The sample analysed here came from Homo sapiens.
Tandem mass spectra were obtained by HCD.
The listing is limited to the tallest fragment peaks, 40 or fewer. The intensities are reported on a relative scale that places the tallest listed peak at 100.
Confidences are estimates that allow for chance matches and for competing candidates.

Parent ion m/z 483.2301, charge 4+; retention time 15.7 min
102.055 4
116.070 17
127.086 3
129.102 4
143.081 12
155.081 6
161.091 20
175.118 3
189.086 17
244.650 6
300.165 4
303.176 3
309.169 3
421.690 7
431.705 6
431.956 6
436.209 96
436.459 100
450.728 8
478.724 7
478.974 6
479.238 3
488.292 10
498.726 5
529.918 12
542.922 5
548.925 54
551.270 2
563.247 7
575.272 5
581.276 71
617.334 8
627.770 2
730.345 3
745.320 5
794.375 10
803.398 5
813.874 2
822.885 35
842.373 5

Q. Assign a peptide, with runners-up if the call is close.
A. STPGGASRDGSGPGEEGKQR (prob. 99%)

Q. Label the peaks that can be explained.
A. 102.055 is imm(E) | 127.086 is internal-PG-CO | 155.081 is internal-PG | 161.091 is a2 | 175.118 is y1 | 189.086 is b2 | 244.650 is y4^2+ | 300.165 is y5-H2O^2+ | 303.176 is y2 | 309.169 is y5^2+ | 436.209 is y18^4+ | 436.459 is y18^4+ M+1 | 450.728 is y8^2+ | 478.724 is parent-H2O^4+ | 478.974 is parent-NH3^4+ | 479.238 is y9^2+ | 488.292 is y4 | 529.918 is y16^3+ | 548.925 is y17^3+ | 551.270 is y11^2+ | 581.276 is y18^3+ | 617.334 is y5 | 730.345 is y14^2+ | 794.375 is y16^2+ | 803.398 is y7 | 813.874 is y17-H2O^2+ | 822.885 is y17^2+